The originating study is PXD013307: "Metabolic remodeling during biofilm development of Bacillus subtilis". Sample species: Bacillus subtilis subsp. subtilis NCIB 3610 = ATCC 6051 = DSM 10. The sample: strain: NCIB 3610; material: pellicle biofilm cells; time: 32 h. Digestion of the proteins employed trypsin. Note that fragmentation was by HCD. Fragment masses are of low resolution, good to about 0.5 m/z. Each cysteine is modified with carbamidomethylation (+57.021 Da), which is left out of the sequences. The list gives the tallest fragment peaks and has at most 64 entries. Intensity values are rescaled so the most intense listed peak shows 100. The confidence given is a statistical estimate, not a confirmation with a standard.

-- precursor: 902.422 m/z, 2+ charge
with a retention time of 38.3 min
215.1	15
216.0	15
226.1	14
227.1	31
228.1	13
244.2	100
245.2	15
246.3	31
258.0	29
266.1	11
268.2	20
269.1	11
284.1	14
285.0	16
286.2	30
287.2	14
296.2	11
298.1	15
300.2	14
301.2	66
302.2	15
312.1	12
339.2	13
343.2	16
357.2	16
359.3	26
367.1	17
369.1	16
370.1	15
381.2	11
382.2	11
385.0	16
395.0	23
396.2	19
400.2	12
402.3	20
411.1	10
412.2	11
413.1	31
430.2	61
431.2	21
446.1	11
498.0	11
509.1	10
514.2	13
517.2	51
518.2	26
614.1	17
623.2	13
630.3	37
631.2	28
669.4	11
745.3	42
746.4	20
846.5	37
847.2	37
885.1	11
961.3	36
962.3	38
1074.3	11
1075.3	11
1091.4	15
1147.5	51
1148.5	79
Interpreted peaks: 246.3: y2, 359.3: y3, 517.2: y5, 630.3: y6, 745.3: y7, 846.5: y8, 961.3: y9, 1147.5: y11, 244.2: b2, 301.2: b3, 226.1: b2-H2O, 227.1: b2-NH3, 284.1: b3-NH3, 413.1: b4-NH3, 216.0: a2, 402.3: a4, 412.2: b4-H2O or y4-H2O, 430.2: y4 or b4, 746.4: y7+i
Peptide matches: {"DQGELNGEDTDISALAR": "very likely", "DQGELNGEDTDIASLAR": "long shot"}
The peaks leave doubt about the order of one residue pair.
Modifications: none
Theoretical neutral mass: 1802.8282 Da
Explained intensity: 46%
From protein: Uncharacterized HTH-type transcriptional regulator YezE (yezE, Q7WY76)
Measured neutral mass: 1802.829 Da
Residues the ladder does not order: D1-Q2, E4-N6, G7-E8, S13-A14, A16-R17